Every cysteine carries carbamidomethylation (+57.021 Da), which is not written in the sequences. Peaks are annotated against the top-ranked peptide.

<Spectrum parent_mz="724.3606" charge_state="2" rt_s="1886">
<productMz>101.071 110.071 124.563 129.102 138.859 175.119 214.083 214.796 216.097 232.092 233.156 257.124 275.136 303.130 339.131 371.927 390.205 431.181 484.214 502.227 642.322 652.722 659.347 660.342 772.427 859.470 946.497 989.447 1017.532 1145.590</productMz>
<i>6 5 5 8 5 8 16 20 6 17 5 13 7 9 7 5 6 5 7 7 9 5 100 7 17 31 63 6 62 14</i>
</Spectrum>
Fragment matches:
175.119 → y1 +R
390.205 → y3 +SQ
659.347 → y6 +PTA
772.427 → y7 +L
859.470 → y8 +S
946.497 → y9 +S
1017.532 → y10 +A
1145.590 → y11 +Q
232.092 → b3 +SSG
303.130 → b4 +A
502.227 → b6 +QA
642.322 → y6-NH3
214.083 → b3-H2O
484.214 → b6-H2O
275.136 → a4
216.097 → int SQ
257.124 → int GAQ
101.071 → imm Q
Candidates, best first: {"SSGAQASSLPTASQR": "99%"}
Mods: none
Molecular formula: C57H98N20O24
Theoretical neutral mass: 1446.7063 Da
Bonds covered: 9 of 14
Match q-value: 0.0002
Protein match: Protein phosphatase 1D (Ppm1d, Q9QZ67)
Location: 551-565
Taxon: Mus musculus
Order taken from the database: S1-G3, P10-A12, S13-Q14

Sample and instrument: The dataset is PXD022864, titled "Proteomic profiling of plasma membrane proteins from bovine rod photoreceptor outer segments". The study's record names Bos taurus and Mus musculus. Enzymatic digestion was performed using trypsin. How were the spectra acquired? On Q Exactive HF, using HCD.